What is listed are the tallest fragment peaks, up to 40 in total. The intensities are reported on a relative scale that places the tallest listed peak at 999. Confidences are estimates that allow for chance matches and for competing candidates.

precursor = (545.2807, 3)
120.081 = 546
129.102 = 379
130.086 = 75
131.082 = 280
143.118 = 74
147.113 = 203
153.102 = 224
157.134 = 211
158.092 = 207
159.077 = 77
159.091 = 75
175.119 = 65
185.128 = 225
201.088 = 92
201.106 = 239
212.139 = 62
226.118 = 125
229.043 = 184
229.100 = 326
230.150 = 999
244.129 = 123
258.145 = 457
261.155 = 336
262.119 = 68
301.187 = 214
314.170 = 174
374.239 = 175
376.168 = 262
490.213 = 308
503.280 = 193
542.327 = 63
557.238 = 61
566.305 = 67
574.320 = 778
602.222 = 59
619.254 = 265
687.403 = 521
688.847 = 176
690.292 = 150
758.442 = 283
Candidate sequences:
* [+57.0215]-TVPMFNEALAELNK, 85%
Modified residues: carbamidomethylation on the N-terminus; Monoisotopic mass: 1632.8181 Da; Error: +1.3 ppm; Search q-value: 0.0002; Order not shown by the fragments: P3-E7
Marked peaks:
F immonium: 120.081
y1-H2O: 129.102
y1-NH3: 130.086
y2++: 131.082
y1: 147.113
AL-CO internal: 157.134
b1: 159.077
AL internal: 185.128
EA internal: 201.088
PM-CO internal: 201.106
PM internal: 229.100
a2: 230.150
y2-NH3: 244.129
b2: 258.145
y2: 261.155
FN internal: 262.119
EAL internal: 314.170
y3: 374.239
PMF internal: 376.168
PMFN internal: 490.213
y4: 503.280
y5: 574.320
PMFNE internal: 619.254
y6: 687.403
y12++: 688.847
PMFNEA internal: 690.292
y7: 758.442

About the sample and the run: Sample details: method: data-dependent acquisition. Proteins were digested with trypsin. The technique used to fragment the peptides was HCD.